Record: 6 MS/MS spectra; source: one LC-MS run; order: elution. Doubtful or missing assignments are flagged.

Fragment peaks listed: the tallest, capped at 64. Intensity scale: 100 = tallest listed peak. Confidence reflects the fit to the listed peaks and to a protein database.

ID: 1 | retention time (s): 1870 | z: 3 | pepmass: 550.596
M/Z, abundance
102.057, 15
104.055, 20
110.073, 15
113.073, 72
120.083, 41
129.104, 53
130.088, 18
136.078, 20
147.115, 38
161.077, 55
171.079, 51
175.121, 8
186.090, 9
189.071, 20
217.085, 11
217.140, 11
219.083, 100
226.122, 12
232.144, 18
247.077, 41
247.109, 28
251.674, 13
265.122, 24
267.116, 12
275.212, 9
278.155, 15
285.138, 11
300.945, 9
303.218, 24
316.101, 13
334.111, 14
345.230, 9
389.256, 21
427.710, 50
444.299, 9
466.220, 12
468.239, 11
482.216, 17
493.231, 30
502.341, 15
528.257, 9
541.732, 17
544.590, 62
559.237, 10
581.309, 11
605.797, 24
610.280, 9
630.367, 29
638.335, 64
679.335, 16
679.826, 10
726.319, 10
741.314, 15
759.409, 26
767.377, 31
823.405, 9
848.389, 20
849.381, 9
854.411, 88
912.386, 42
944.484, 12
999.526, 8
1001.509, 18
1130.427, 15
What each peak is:
y1 +K: 147.115
y2 +K: 275.212
y3 +N: 389.256
y4 +I: 502.341
y4++: 251.674
y8: 944.484
y10++ +HE: 605.797
y11++ +F: 679.335
y1-H2O: 129.104
y1-NH3: 130.088
y9-H2O++: 528.257
b4-H2O: 559.237
b9-H2O: 1130.427
a1: 102.057
a2: 265.122
precursor-H2O+++: 544.590
H immonium: 110.073
F immonium: 120.083
Y immonium: 136.078
Best hit: EYFHETDED(-h2o)INKK
Certainty: long shot
Runners-up: EYFHETD(-h2o)EDINKK - long shot; EYFHET(-h2o)DEDINKK - long shot; EYFHETDE(-h2o)DINKK - long shot

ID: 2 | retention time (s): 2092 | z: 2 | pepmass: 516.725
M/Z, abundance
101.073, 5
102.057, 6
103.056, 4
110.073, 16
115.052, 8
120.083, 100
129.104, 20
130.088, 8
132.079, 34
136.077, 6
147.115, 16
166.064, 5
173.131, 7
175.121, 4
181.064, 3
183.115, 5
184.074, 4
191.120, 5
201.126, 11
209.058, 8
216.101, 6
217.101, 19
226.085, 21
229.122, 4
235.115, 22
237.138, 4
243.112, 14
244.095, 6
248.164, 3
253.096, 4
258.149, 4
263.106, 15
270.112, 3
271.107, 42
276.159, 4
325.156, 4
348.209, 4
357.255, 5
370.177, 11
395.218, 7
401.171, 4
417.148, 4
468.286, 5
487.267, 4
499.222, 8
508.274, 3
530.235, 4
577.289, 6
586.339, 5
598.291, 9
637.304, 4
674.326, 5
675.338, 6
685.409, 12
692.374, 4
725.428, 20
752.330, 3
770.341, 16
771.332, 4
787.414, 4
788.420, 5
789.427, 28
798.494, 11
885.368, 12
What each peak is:
y2 +HD: 271.107
y3 +V: 370.177
y4 +E: 499.222
y5 +V: 598.291
y7 +GD: 770.341
y8 +D: 885.368
b2 +FD: 263.106
y2-H2O: 253.096
y7-H2O: 752.330
b4-H2O: 417.148
GDVE internal: 401.171
E immonium: 102.057
H immonium: 110.073
F immonium: 120.083
Best hit: FDGDVEVHD
Certainty: near certain
Runners-up: none found
Calculated mass: 1031.4196 Da
Cleavages seen: 6 of 8

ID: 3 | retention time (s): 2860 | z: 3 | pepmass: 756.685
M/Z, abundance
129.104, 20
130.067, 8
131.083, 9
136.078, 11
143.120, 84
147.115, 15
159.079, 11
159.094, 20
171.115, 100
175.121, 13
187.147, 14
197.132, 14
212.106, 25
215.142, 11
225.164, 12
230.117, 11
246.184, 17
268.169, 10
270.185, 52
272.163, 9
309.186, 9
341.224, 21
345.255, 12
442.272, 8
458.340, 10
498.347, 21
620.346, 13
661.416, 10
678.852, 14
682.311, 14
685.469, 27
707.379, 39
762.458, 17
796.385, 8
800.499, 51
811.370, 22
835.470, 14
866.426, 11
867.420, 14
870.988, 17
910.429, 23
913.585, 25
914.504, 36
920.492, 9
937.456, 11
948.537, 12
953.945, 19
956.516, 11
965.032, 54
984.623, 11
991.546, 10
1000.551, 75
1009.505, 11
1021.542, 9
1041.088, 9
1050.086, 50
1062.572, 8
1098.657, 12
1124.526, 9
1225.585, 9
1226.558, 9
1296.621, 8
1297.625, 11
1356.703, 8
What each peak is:
y1 +K: 147.115
y15++: 910.429
y16++ +S: 953.945
b2 +AS: 159.079
b3 +A: 230.117
y1-H2O: 129.104
y3-NH3: 272.163
y11-H2O: 1296.621
y11-NH3: 1297.625
b3-H2O: 212.106
a2: 131.083
Y immonium: 136.078
Best hit: ASAMSPYMNDKEVFDEYAAK isolated at M+1
Certainty: likely
Runners-up: none found

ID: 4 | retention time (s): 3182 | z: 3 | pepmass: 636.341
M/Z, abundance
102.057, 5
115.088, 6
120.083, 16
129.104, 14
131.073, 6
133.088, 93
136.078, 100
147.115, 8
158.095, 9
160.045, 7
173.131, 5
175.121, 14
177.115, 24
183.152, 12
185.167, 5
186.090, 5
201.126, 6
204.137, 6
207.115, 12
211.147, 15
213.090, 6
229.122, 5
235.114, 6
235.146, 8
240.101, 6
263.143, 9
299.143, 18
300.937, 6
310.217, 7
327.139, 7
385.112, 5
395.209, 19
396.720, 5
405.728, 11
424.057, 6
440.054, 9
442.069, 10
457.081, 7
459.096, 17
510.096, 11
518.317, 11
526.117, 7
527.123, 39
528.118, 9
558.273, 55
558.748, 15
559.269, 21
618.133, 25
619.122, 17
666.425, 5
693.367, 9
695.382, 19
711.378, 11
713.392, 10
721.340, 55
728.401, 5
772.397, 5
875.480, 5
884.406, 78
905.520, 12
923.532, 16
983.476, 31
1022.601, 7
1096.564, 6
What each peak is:
y1 +R: 175.121
y3 +GY: 395.209
y4 +Y: 558.273
y5 +Y: 721.340
y6 +Y: 884.406
y7 +V: 983.476
y8 +L: 1096.564
b6: 713.392
b7++ +P: 405.728
b8 +L: 923.532
b9 +V: 1022.601
y1-NH3: 158.095
b2-H2O: 240.101
b6-H2O: 695.382
b7-H2O++: 396.720
b8-H2O: 905.520
a1: 102.057
PL-CO internal: 183.152
ID-CO internal: 201.126
PL internal: 211.147
ID internal: 229.122
VY-CO internal: 235.146
VY internal: 263.143
YY-CO internal: 299.143
VPL internal: 310.217
YY internal: 327.139
Y immonium: 136.078
Best hit: EQKIDVPLVYYYGYR isolated at M+1
Certainty: near certain
Runners-up: none found
Calculated mass: 1904.9672 Da
Cleavages seen: 8 of 14

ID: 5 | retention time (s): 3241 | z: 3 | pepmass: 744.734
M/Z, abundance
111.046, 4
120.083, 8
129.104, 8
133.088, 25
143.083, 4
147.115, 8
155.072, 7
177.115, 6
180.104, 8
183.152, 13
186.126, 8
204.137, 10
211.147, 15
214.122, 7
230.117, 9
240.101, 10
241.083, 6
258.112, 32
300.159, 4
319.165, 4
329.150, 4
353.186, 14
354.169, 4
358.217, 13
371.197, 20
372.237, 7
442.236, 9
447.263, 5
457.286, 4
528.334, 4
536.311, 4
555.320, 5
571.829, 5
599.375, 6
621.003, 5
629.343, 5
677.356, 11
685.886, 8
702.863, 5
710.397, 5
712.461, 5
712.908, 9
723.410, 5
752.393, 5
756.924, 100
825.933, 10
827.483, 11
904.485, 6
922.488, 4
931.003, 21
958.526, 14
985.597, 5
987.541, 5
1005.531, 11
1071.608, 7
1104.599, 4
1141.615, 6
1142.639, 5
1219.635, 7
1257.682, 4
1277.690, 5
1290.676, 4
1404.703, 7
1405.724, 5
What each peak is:
y1 +K: 147.115
y2 +G: 204.137
y3 +D: 319.165
y4 +K: 447.263
y6 +TE: 677.356
y8 +NI: 904.485
y9 +T: 1005.531
y10 +V: 1104.599
y11 +D: 1219.635
y12 +A: 1290.676
y13 +N: 1404.703
y13++: 702.863
y14++ +V: 752.393
y15++ +F: 825.933
y17++ +PL: 931.003
y17+++: 621.003
y18++ +I: 987.541
b2 +QE: 258.112
b3 +I: 371.197
b7: 827.483
y1-H2O: 129.104
y2-H2O: 186.126
y17-NH3++: 922.488
b2-H2O: 240.101
b2-NH3: 241.083
b3-H2O: 353.186
b3-NH3: 354.169
b6-H2O: 710.397
a2: 230.117
PLF internal: 358.217
PLFV internal: 457.286
F immonium: 120.083
Best hit: QEIPLFVNADVTNITEKDGK isolated at M+1
Certainty: near certain
Runners-up: none found
Calculated mass: 2230.1481 Da
Cleavages seen: 15 of 19

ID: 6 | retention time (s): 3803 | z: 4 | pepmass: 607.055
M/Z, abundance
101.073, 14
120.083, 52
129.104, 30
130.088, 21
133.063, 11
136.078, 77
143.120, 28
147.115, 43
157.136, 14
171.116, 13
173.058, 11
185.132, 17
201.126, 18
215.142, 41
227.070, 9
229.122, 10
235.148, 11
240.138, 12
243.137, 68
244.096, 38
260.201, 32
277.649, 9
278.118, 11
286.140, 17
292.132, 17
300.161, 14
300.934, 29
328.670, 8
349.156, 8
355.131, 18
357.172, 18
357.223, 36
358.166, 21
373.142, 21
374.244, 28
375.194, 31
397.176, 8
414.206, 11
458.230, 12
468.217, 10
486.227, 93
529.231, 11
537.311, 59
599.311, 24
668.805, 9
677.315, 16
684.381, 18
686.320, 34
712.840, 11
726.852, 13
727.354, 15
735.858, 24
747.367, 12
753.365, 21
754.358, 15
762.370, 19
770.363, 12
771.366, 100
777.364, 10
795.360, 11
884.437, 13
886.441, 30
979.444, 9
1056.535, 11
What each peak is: no ion series assigned
Best hit: no peptide assigned

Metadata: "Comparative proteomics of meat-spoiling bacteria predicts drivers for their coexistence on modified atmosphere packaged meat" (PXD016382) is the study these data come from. The sample: material: bacterial cells; medium: meat simulation medium; time: exponential growth phase. Protein cleavage by trypsin. The spectra come from Q Exactive HF-X, and fragmentation was by HCD.